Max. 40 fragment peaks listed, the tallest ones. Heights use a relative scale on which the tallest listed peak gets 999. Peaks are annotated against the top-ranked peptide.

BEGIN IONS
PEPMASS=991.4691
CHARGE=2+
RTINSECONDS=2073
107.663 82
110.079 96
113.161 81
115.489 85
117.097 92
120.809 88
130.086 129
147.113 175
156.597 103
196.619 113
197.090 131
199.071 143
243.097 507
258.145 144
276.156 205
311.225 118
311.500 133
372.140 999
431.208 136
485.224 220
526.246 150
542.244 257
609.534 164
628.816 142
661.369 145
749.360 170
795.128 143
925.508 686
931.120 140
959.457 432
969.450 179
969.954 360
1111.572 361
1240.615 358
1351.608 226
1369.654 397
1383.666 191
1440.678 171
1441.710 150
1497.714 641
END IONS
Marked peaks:
147.11  y1
276.16  y2
925.51  y8
1111.57  y10
1240.62  y11
1369.65  y12
1497.71  y14
749.36  y14 2+
243.10  b2
372.14  b3
485.22  b4
542.24  b5
130.09  y1-NH3
258.15  y2-H2O
526.25  int. PADIE
Best candidate: (+26)-TDELGAEEGEPRPADIEK
Confidence: 85%
Also possible: nothing close
Modifications: an acetaldehyde adduct on the N-terminus | Precursor error: -2.0 ppm | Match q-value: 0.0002 | Stretches of unproven order: T1-D2, G9-E10, P11-I16

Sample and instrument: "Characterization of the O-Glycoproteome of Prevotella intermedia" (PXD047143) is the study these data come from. The specimen is from Prevotella intermedia ATCC 25611 = DSM 20706. The sample: strain: ATCC 25611. The peptides result from digestion with trypsin. Data were collected on Orbitrap Fusion Lumos.